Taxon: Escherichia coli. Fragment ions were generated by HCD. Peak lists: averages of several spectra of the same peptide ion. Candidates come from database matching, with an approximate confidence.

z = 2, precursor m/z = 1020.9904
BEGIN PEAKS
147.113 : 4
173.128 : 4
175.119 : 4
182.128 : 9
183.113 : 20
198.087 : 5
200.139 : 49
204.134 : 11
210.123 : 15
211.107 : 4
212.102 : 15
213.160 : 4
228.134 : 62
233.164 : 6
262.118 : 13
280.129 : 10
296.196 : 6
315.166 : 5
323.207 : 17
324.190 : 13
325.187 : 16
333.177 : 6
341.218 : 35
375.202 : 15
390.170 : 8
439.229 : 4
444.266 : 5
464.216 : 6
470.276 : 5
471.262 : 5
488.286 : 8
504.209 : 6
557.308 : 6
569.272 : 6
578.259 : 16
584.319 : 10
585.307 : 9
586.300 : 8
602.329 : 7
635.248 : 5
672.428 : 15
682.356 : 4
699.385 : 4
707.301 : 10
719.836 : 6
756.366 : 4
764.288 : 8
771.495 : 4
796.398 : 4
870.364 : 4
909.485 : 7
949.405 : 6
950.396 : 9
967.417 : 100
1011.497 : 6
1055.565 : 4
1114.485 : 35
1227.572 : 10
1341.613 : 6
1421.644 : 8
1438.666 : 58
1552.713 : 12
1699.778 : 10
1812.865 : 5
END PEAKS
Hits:
1. QVIFN[Deamidated]PNLFPYENMEGK (prob. 98%)
PTMs: deamidation on N5; Monoisotopic mass: 2039.9663 Da; Intensity explained: 77%; Taxon: Escherichia coli; Order not shown by the fragments: Q1-V2
Peak annotations:
BEGIN PEAKS
147.113 : 4 "y1"
173.128 : 4 "?"
175.119 : 4 "?"
182.128 : 9 "?"
183.113 : 20 "?"
198.087 : 5 "?"
200.139 : 49 "a2"
204.134 : 11 "y2"
210.123 : 15 "b2-H2O"
211.107 : 4 "b2-NH3"
212.102 : 15 "int PN"
213.160 : 4 "int VI"
228.134 : 62 "b2"
233.164 : 6 "?"
262.118 : 13 "?"
280.129 : 10 "?"
296.196 : 6 "?"
315.166 : 5 "y3-H2O"
323.207 : 17 "b3-H2O"
324.190 : 13 "b3-NH3"
325.187 : 16 "int PNL"
333.177 : 6 "y3"
341.218 : 35 "b3"
375.202 : 15 "int NLF"
390.170 : 8 "int PYE"
439.229 : 4 "?"
444.266 : 5 "?"
464.216 : 6 "y4"
470.276 : 5 "b4-H2O"
471.262 : 5 "b4-NH3"
488.286 : 8 "b4"
504.209 : 6 "int PYEN"
557.308 : 6 "?"
569.272 : 6 "?"
578.259 : 16 "y5"
584.319 : 10 "?"
585.307 : 9 "b5-H2O"
586.300 : 8 "?"
602.329 : 7 "?"
635.248 : 5 "int PYENM"
672.428 : 15 "?"
682.356 : 4 "b6-H2O"
699.385 : 4 "?"
707.301 : 10 "y6"
719.836 : 6 "y12²⁺"
756.366 : 4 "?"
764.288 : 8 "int PYENME"
771.495 : 4 "?"
796.398 : 4 "b7-H2O"
870.364 : 4 "y7"
909.485 : 7 "b8-H2O"
949.405 : 6 "y8-H2O"
950.396 : 9 "y8-NH3"
967.417 : 100 "y8"
1011.497 : 6 "?"
1055.565 : 4 "?"
1114.485 : 35 "y9"
1227.572 : 10 "y10"
1341.613 : 6 "y11"
1421.644 : 8 "y12-NH3"
1438.666 : 58 "y12"
1552.713 : 12 "?"
1699.778 : 10 "?"
1812.865 : 5 "?"
END PEAKS